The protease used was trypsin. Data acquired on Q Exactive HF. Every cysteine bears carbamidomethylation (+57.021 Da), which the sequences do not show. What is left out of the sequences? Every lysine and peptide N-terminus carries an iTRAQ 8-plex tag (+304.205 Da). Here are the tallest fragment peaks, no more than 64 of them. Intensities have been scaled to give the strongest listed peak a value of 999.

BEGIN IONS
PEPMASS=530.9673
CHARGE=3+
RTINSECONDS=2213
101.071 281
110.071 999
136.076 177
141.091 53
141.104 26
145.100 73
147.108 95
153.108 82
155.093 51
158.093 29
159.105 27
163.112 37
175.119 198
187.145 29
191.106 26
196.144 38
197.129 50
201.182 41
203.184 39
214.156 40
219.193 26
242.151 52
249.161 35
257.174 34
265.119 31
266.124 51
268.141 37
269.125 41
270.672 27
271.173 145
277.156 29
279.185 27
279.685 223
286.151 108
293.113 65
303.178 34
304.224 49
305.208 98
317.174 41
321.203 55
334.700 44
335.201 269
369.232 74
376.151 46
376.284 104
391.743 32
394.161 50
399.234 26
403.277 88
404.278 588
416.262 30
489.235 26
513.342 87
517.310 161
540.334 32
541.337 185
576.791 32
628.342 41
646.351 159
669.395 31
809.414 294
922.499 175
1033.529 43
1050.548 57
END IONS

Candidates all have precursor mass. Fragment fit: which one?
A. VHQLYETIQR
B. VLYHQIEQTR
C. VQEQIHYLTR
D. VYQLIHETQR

Best fit: A
How many b and y ions does each candidate match? 14 for A, 3 for B, 2 for C and 3 for D.

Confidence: secure, 99%
What each peak is:
m/z 101.07: imm. Q
m/z 110.07: imm. H
m/z 136.08: imm. Y
m/z 158.09: y(1)-NH3
m/z 175.12: y(1)
m/z 214.16: int QL-CO
m/z 242.15: int QL
m/z 249.16: int LY-CO
m/z 265.12: int YE-CO
m/z 266.12: int HQ
m/z 271.17: b(2)++
m/z 277.16: int LY
m/z 286.15: y(2)-NH3
m/z 293.11: int YE
m/z 303.18: y(2)
m/z 335.20: b(3)++
m/z 376.15: int YET-H2O
m/z 376.28: a(1)
m/z 391.74: b(4)++
m/z 394.16: int YET
m/z 399.23: y(3)-NH3
m/z 404.28: b(1)
m/z 416.26: y(3)
m/z 513.34: a(2)
m/z 517.31: y(4)
m/z 541.34: b(2)
m/z 628.34: y(5)-H2O
m/z 646.35: y(5)
m/z 669.40: b(3)
m/z 809.41: y(6)
m/z 922.50: y(7)
m/z 1033.53: y(8)-NH3
m/z 1050.55: y(8)